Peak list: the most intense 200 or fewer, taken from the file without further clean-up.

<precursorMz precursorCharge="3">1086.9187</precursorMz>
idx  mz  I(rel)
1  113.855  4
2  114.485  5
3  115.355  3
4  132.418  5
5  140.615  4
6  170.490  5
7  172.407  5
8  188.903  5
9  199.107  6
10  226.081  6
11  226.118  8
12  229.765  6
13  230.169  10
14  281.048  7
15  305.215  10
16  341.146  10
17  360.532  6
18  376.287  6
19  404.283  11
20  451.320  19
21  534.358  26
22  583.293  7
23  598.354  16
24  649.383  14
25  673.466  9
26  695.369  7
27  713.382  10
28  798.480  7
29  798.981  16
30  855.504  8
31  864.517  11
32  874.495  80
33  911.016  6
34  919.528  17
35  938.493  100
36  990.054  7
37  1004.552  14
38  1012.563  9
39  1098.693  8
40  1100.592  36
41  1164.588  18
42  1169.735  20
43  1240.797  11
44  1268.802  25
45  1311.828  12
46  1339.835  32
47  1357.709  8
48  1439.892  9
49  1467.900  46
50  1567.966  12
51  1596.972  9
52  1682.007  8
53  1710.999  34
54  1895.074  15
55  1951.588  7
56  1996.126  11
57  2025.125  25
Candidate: (+304.21)-VLRPQVTAVAQQNQGEAPEPQDM(+15.99)K(+304.21)
Est. probability: 99%
Other candidates: nothing close
Modified residues: a TMTpro tag on the N-terminus, oxidation on M23 and a TMTpro tag on K24
Elemental formula: C127[13C]14H234N36[15N]4O45S
Theoretical neutral mass: 3257.7324 Da
Mass error: +0.6 ppm
Matched intensity: 69%
Cleavages seen: 17 of 23
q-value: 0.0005
Protein match: Cytoplasmic dynein 1 heavy chain 1 (Dync1h1, Q9JHU4)
Taxon: Mus musculus
Residues the ladder does not order: L2-R3, P4-T7, P18-E19, P20-Q21
Annotated peaks: 226.118 internal PQ | 305.215 cleaved tag | 341.146 internal PQD | 376.287 a1 | 404.283 b1 | 451.320 y1 | 534.358 y2-64 | 598.354 y2 | 649.383 y3-64 | 673.466 b3 | 695.369 y3-18 | 713.382 y3 | 798.480 b12^2 | 855.504 b13^2 | 874.495 y5-64 | 911.016 b14-17^2 | 919.528 b14^2 | 938.493 y5 | 1012.563 b16^2 | 1098.693 b7 | 1100.592 y7-64 | 1164.588 y7 | 1169.735 b8 | 1268.802 b9 | 1339.835 b10 | 1439.892 a11 | 1467.900 b11 | 1895.074 b15

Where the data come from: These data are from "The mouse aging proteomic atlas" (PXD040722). The analysed material came from Mus musculus. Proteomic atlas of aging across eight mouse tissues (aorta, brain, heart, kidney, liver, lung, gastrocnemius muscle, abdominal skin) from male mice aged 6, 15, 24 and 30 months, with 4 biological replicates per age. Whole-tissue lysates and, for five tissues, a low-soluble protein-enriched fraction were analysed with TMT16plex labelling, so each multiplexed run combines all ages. Sample conditions: strain: C57BL/6J; genotype: wild type; mixed in run: ages 6, 15, 24 and 30 months. Cleaved with trypsin. The data come from Orbitrap Fusion Lumos.